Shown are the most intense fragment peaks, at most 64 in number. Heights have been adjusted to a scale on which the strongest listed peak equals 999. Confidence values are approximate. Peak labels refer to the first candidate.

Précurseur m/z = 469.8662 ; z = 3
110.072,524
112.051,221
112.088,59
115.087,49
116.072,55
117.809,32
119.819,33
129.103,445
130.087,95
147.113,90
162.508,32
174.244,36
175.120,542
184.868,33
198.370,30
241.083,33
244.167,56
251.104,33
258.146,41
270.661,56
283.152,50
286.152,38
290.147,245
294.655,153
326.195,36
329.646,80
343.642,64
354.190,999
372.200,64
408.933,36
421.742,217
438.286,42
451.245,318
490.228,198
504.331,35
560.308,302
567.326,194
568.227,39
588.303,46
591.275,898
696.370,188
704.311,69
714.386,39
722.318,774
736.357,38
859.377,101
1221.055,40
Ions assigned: 110.072 = Imm-H, 112.088 = Imm-R-NH3, 175.120 = y1, 283.152 = b3-H3PO4, 290.147 = y2, 294.655 = b6-H3PO4 2+, 343.642 = b6 2+, 354.190 = b4-H3PO4, 451.245 = b5-H3PO4, 490.228 = y4, 588.303 = b6-H3PO4, 591.275 = y5, 704.311 = y6-H2O, 722.318 = y6, 859.377 = y7
Assignment: RGS[Phospho]APHMTAEDR - almost certain, 99%
Modified residues: phosphorylation on S3 | Formula: C52H87N20O22PS | Precursor mass error: +0.4 ppm | Intensity explained: 65% | Bond coverage: 6 of 11 | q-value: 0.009 | Protein: Vacuolar protein sorting-associated protein 11 homolog (A0A913YB76) | Observed mass: 1406.577 Da | Order taken from the database: R1-P5, A9-E10

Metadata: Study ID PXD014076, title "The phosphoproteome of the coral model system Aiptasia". The sample comes from Exaiptasia diaphana. Experimental condition: material: whole anemones; extract: TiO2 phosphopeptide enrichment after high pH fractionation. Digestion: trypsin. The software merged each recognised isotope cluster into one peak at charge 1.